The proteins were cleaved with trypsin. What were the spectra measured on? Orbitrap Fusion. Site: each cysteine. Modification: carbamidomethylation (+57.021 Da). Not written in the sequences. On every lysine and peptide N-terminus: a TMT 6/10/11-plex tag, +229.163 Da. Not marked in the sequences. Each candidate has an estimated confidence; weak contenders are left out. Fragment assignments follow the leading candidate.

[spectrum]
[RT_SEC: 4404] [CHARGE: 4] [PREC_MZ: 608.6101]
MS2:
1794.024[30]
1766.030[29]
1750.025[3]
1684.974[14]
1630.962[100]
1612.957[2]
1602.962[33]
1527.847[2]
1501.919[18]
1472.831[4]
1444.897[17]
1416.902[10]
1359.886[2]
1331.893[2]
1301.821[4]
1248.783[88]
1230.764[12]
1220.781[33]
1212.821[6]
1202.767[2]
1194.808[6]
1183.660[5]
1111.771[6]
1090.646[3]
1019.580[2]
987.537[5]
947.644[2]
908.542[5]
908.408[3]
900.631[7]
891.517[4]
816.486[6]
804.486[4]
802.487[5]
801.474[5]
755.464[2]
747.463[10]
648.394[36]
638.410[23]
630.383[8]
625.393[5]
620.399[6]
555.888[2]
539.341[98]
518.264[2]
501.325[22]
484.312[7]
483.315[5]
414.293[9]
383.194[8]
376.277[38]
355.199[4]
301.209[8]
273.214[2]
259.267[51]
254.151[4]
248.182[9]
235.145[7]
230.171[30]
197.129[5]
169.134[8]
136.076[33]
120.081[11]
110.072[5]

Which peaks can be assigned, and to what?
1630.962: b12
539.341: y2
1248.783: b8
376.277: y1
648.394: b4
1602.962: a12
136.076: imm(Y)
1220.781: a8
230.171: tag ion
1794.024: b13
1766.030: y12-H2O
638.410: y3
501.325: b3
1501.919: b11
1444.897: b10
1684.974: y11
1230.764: b8-H2O
120.081: imm(F)
747.463: b5
1416.902: a10
414.293: b2
301.209: b1
169.134: int PV-CO
630.383: b4-H2O
383.194: int PVGE
620.399: y3-H2O
1183.660: y8
483.315: b3-H2O
987.537: y6
801.474: y4
197.129: int PV
804.486: b6
254.151: int PVG
891.517: b7
1019.580: b15-H2O++
1612.957: b12-H2O
273.214: a1

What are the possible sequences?
AISFVGSKPVGEYVYK [confident, 99%]

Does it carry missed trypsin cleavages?
It has none.

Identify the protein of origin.
Malonate-semialdehyde dehydrogenase (iolA, P42412), residues 223 to 238.

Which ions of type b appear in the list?
b1, b2, b3, b4, b5, b6, b7, b8, b10, b11, b12 and b13.